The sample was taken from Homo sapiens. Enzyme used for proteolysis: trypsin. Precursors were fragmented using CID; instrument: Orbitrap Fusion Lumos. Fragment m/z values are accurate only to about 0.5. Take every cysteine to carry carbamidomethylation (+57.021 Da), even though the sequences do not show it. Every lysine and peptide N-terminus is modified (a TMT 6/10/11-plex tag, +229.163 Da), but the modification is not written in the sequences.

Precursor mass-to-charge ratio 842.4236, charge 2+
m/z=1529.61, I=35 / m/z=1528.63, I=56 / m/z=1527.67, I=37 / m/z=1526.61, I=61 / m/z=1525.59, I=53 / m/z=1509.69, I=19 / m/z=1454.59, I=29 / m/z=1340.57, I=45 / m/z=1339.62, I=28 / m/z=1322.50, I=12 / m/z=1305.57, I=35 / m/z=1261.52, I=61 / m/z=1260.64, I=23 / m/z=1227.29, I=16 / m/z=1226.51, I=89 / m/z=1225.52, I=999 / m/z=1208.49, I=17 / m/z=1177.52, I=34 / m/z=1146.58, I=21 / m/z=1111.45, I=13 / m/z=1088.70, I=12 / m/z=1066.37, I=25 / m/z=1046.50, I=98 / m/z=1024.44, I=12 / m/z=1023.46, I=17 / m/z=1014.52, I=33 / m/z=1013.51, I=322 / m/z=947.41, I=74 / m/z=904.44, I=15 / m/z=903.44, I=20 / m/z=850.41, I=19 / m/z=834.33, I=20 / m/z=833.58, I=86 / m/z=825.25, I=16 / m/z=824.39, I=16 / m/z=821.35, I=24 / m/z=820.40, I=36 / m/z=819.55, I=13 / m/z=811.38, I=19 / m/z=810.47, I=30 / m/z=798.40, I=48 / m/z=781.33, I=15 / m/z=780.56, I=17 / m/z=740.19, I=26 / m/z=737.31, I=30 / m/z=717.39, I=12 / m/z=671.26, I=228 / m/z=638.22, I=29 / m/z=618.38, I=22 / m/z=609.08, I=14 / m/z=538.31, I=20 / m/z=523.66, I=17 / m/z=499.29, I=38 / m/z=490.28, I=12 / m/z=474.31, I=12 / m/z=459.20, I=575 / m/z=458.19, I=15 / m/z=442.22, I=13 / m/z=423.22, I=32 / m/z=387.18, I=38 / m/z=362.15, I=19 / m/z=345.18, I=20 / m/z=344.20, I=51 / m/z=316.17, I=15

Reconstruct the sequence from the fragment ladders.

A precursor at m/z 842.4236 with charge 2+ means a neutral mass of 1682.833 Da.

Series: y; read from: C-terminus; start: water plus a proton (19.018):
y? 638.22: +619.20 = a gap (residues unknown)
y? 737.31: +99.09 = V
y? 1013.51: +276.20 = a gap that may be E + F, or E + M(+15.99), or L/I + Y (this step gives no order)
y? 1225.52: +212.01 = a gap that may be D + P, or L/I + V (this step gives no order)
y? 1340.57: +115.05 = D
Gap between the last y ion and the whole peptide (MH+): 343.27 = N with the terminal +229.16

Reading from the N-terminal end, the b series starts at a proton (1.007):
b1 344.20: +343.19 = N with the terminal +229.16
b2 459.20: +115.00 = D
b4 671.26: +212.06 = a gap that may be D + P, or L/I + V (this step gives no order)
b5 834.33: +163.07 = Y
b6 947.41: +113.08 = L/I
b7 1046.50: +99.09 = V
b8 1177.52: +131.02 = M
b9 1305.57: +128.05 = Q
b11 1509.69: +204.12 = a gap that may be F + G, or G + M(+15.99) (this step gives no order)
From the last b ion to the whole peptide (MH+ - H2O): 156.14 = R

Result: ND<212.06>YLVMQ<204.12>R, incomplete where a mass is shown. L is written for L/I.

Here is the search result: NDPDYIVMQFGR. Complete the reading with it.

The gap of 212.06 is PD, calculated 212.080.
The gap of 204.12 is FG, calculated 204.090.
Peptide mass: 1682.829 Da (calculated).

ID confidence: 0.99
Fragment matches: 638.22 is y5, 737.31 is y6, 1013.51 is y8, 1225.52 is y10, 1340.57 is y11, 344.20 is b1, 459.20 is b2, 671.26 is b4, 834.33 is b5, 947.41 is b6, 1046.50 is b7, 1177.52 is b8, 1305.57 is b9, 1509.69 is b11, 316.17 is a1, 833.58 is parent-H2O^2, 1014.52 is y8 13C, 1226.51 is y10 13C